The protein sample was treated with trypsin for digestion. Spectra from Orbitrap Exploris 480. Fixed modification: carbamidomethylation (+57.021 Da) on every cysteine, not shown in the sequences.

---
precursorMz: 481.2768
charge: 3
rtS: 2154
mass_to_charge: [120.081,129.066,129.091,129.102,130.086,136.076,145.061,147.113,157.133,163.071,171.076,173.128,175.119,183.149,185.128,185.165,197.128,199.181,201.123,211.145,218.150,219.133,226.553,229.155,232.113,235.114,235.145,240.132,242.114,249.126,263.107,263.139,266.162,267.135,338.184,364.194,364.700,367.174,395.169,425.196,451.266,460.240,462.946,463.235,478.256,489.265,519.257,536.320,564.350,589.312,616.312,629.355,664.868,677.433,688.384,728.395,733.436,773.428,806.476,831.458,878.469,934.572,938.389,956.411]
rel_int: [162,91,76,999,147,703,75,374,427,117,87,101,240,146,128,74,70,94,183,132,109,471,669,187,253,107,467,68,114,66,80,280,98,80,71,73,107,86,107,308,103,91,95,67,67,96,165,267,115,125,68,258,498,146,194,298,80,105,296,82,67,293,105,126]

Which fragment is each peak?
y1 +R = 175.119; y2 +Y = 338.184; y3 +L = 451.266; y4 +L = 564.350; y5 +L = 677.433; y6 +E = 806.476; y7 +K = 934.572; y8++ +H = 536.320; y10++ +GE = 629.355; y11++ +A = 664.868; b2 +LA = 185.128; b8 = 878.469; a2 = 157.133; int AGEH = 395.169; Imm-Y = 136.076

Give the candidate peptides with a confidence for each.
LAGEHKELLLYR
How sure: 99%

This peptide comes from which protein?
2-C-methyl-D-erythritol 2,4-cyclodiphosphate synthase (ispF, H9U9N6), residues 118 to 129.